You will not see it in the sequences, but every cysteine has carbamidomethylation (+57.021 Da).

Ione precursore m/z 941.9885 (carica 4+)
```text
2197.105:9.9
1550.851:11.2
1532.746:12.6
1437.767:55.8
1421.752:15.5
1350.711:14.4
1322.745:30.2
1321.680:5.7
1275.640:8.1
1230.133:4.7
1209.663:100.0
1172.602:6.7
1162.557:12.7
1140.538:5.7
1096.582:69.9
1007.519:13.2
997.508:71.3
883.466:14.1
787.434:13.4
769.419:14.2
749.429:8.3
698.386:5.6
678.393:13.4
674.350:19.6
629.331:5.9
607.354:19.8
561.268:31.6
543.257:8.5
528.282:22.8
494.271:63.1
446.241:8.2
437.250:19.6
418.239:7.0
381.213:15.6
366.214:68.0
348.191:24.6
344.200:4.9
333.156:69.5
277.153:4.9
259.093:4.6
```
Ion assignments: 366.214 y(3) +PIH | 437.250 y(4) +A | 494.271 y(5) +G | 607.354 y(6) +L | 678.393 y(7) +A | 749.429 y(8) +A | 1007.519 y(10) +EE | 1421.752 y(14) | 1162.557 b(11) | 1275.640 b(12) +L | 1532.746 b(15) +AAD | 2197.105 b(22)
Interpretation: KIGEMTSNGMLLAADGPEGKPVFLTTVEEAALGAPIH (very likely, 90%)
PTMs: none
Precursor error: +2.2 ppm
Intensity explained: 29%
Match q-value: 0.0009
Protein: Putative methionine--tRNA ligase (NVIE_012330, A0A060HPK1)

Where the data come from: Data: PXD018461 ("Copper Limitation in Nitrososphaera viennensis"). Sample organism: Nitrososphaera viennensis EN76. Conditions of this sample: strain: EN76; material: cells; treatment: copper limitation (TETA chelator); time: 13 days; extract: TRIzol protein extract. The digesting enzyme was trypsin. MS instrument: Q Exactive Plus. These are deconvoluted peaks, so an ion of higher charge, the precursor included, can appear at its 1+ m/z.